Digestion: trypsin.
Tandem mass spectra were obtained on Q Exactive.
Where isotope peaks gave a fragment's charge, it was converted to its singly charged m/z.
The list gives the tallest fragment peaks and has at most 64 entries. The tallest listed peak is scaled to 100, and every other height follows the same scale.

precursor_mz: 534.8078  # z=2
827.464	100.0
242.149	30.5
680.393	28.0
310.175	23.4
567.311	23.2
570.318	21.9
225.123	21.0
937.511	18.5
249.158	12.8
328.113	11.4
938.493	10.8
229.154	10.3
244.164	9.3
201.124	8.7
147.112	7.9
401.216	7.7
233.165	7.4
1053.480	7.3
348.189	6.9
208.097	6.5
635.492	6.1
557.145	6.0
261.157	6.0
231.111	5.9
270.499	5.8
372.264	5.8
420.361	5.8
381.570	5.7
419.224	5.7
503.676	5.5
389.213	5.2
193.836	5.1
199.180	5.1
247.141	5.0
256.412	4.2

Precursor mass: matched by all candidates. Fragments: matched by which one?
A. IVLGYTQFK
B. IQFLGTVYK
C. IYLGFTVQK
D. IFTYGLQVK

Option: B; peptide: IQFLGTVYK. Matching b and y ions: 1 for A, 7 for B, 1 for C and 3 for D.

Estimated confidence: 99%
Fragment matches: y7+ (827.464) | b2+ (242.149) | y6+ (680.393) | y2+ (310.175) | y5+ (567.311) | b2-NH3+ (225.123) | y8-H2O+ (937.511) | y8-NH3+ (938.493) | internal TV (201.124) | y1+ (147.112) | internal FL-CO (233.165) | internal FL (261.157) | internal FLGT (419.224) | b3+ (389.213)